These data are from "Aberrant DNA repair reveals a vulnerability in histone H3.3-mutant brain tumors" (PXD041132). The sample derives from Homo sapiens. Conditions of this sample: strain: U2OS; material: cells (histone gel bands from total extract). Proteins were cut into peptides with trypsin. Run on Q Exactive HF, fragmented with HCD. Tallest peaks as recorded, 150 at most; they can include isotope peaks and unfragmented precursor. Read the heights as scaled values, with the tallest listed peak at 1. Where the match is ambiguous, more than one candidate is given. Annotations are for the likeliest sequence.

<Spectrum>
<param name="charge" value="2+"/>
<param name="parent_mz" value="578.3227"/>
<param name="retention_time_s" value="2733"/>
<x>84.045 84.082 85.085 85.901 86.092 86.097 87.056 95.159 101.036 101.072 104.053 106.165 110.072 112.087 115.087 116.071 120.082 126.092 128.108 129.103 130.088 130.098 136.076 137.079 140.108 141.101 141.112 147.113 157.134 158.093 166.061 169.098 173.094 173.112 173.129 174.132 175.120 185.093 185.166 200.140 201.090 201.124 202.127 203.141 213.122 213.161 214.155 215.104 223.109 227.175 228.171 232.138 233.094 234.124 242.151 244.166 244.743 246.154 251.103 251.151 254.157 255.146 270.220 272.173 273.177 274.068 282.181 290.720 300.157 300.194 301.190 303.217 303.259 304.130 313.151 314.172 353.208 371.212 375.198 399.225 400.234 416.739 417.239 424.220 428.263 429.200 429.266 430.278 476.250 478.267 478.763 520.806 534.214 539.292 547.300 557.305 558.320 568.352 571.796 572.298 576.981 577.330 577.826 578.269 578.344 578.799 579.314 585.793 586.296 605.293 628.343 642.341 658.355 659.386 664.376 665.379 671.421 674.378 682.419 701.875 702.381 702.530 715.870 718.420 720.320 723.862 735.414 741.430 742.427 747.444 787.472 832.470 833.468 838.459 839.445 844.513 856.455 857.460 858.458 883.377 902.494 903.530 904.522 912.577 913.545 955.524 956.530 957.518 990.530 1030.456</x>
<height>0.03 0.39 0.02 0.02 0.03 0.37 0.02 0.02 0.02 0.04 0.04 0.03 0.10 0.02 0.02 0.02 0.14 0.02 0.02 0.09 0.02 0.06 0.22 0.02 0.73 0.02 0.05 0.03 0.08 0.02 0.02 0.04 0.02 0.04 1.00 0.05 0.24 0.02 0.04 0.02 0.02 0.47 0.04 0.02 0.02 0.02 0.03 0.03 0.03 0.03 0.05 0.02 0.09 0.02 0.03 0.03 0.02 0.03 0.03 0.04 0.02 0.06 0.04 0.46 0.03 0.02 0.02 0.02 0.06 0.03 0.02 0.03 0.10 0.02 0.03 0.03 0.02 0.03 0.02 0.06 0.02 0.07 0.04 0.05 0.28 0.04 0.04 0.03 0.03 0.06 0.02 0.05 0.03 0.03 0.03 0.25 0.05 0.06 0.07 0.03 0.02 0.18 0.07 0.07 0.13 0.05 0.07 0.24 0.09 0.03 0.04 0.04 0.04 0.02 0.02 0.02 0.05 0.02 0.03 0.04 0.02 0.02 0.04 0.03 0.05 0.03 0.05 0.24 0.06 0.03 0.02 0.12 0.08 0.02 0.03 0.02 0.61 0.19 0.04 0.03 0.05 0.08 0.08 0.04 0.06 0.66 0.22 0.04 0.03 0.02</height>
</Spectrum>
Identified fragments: a2 173.129; y8 955.524; y7 856.455; b2 201.124; y2 272.173; immonium L/I 86.097; y4 428.263; y5 557.305; y6 741.430; y1 175.120; y8 M+1 956.530; y7 M+1 857.460; y6 M+1 742.427; y8^2 478.267; internal-DK(+56.03) 300.157; internal-VDK(+56.03) 399.225; y2-NH3 255.146; a2 M+1 174.132; y4 M+1 429.266; internal-DK(+56.03)E 429.200; internal-IV-CO 185.166; b2 M+1 202.127; y7 M+2 858.458; y2 M+1 273.177; internal-VD 215.104; b3 300.194; internal-K(+56.03)E 314.172; y5-H2O 539.292; immonium E-H2O 84.045; y1-NH3 158.093; b3-H2O 282.181; internal-IV 213.161; immonium R-NH3 112.087
Proposed peptide: SIVDK(+56.03)EGVPR [0.90]
Bonds covered: 7 of 9; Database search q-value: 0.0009; Neutral mass: 1154.631 Da; Stretches of unproven order: S1-I2, G7-V8